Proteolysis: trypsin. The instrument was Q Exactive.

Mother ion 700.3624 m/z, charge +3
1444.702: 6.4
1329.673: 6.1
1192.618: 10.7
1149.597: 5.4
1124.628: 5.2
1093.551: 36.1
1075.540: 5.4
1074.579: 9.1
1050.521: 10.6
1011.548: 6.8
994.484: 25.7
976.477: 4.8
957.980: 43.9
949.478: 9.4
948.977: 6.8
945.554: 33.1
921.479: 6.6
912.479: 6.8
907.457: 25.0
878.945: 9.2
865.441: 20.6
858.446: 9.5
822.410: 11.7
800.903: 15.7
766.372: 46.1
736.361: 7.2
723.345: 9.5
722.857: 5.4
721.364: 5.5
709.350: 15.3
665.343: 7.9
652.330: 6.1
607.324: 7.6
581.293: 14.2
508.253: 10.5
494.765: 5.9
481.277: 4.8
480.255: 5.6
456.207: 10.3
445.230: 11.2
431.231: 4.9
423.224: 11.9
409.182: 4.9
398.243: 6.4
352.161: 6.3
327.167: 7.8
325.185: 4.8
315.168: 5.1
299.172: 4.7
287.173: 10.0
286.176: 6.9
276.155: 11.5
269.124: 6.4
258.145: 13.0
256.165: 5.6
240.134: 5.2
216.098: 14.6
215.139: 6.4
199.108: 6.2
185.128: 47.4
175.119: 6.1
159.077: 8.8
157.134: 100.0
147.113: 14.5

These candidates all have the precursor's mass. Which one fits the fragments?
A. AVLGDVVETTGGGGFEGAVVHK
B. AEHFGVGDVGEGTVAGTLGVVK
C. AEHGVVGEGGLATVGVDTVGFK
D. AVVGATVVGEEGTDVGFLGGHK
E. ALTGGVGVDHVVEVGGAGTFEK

E = ALTGGVGVDHVVEVGGAGTFEK.

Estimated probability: 0.99
Assigned peaks: y1 147.113, y2 276.155, y3 423.224, y5 581.293, y6 652.330, y7 709.350, y8 766.372, y9 865.441, y10 994.484, y11 1093.551, y12 1192.618, y13 1329.673, y13^2+ 665.343, y14 1444.702, y14^2+ 722.857, y16^2+ 800.903, y18^2+ 878.945, y20^2+ 957.980, b2 185.128, b3 286.176, b10 907.457, y2-H2O 258.145, y10-H2O 976.477, y11-H2O 1075.540, y20-H2O^2+ 948.977, b4-H2O 325.185, b6-H2O 481.277, b10-H2O^2+ 445.230, b11-H2O^2+ 494.765, a2 157.134, internal TG 159.077, internal LT 215.139, internal TGG 216.098, internal VGV 256.165, internal TGGV 315.168, internal VDH 352.161, internal GVDH 409.182, y20-H2O^2+ 13C 949.478